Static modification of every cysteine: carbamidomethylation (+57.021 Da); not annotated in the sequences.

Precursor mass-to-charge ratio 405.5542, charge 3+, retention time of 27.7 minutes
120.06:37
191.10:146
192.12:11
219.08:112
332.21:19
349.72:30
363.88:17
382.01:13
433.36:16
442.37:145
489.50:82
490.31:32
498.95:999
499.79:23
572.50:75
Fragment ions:
m/z 489.50: y3 +WQR
m/z 442.37: y7^2
m/z 498.95: y8^2 +I
m/z 572.50: y9^2 +F
m/z 219.08: b2 +AF
m/z 332.21: b3 +I
m/z 191.10: a2
m/z 120.06: imm(F)
m/z 490.31: y3 M+1
Best hit: AFIAHSVWQR
Estimated confidence: 0.90
Modifications: none | Molecular formula: C57H83N17O13 | Monoisotopic mass: 1213.6356 Da | Precursor mass error: +4.2 ppm | Matched intensity: 94% | Measured neutral mass: 1213.641 Da

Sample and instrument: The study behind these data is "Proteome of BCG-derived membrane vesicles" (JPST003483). organism=Mycobacterium tuberculosis variant bovis BCG. Experimental condition: strain: BCG; material: membrane vesicles; extract: SDS-PAGE in-gel tryptic digest. Peptides were generated by digestion with trypsin. Instrument of acquisition: LTQ Orbitrap Velos Pro. Fragment masses are of low resolution, good to about 0.5 m/z.